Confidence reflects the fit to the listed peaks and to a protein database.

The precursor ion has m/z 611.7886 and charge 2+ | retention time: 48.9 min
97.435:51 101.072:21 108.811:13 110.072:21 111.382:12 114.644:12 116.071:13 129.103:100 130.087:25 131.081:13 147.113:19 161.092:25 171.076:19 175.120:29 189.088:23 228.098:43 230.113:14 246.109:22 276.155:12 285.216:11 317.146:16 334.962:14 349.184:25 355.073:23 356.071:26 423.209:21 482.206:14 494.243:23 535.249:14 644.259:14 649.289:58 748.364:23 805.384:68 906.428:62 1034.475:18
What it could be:
1) STGATGVNADSSR | 0.99
PTMs: none | Formula: C46H79N17O22 | Calculated mass: 1221.5586 Da | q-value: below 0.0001 | Species: Mus musculus | Measured neutral mass: 1221.563 Da
Fragment ions:
97.435 51 unassigned
101.072 21 unassigned
108.811 13 unassigned
110.072 21 unassigned
111.382 12 unassigned
114.644 12 unassigned
116.071 13 unassigned
129.103 100 unassigned
130.087 25 unassigned
131.081 13 unassigned
147.113 19 unassigned
161.092 25 a2
171.076 19 b2-H2O
175.120 29 y1
189.088 23 b2
228.098 43 b3-H2O
230.113 14 int TGA
246.109 22 b3
276.155 12 unassigned
285.216 11 unassigned
317.146 16 b4
334.962 14 unassigned
349.184 25 y3
355.073 23 unassigned
356.071 26 unassigned
423.209 21 unassigned
482.206 14 unassigned
494.243 23 unassigned
535.249 14 y5
644.259 14 unassigned
649.289 58 y6
748.364 23 y7
805.384 68 y8
906.428 62 y9
1034.475 18 unassigned

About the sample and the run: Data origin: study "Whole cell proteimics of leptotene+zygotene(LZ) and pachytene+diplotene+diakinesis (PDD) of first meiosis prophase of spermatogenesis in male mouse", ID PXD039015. Sample: Mus musculus. Proteins were proteolysed with trypsin. MS2 spectra: HCD, acquired on Q Exactive Plus.